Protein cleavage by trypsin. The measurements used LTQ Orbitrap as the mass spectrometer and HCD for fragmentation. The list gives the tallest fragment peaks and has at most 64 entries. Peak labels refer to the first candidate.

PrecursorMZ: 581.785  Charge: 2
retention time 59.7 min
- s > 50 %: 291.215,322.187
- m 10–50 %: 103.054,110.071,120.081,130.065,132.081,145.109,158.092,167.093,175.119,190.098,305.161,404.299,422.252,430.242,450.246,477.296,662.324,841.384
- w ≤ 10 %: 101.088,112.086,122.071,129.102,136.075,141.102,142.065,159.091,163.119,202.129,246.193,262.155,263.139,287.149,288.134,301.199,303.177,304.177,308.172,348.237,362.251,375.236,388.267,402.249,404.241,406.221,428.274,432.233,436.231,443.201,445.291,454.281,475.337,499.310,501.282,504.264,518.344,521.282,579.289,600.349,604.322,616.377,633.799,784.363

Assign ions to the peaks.
y1 175.119
y2 322.187
y6 784.363
b3 450.246
b4 579.289
b6 841.384
y1-NH3 158.092
y2-H2O 304.177
y2-NH3 305.161
b3-H2O 432.233
a3 422.252
immonium R-NH3 112.086
immonium F 120.081
cleaved tag 145.109

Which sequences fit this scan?
1) [iTRAQ4plex]-FSAEFDFR, probability 99%

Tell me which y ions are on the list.
y1, y2 and y6.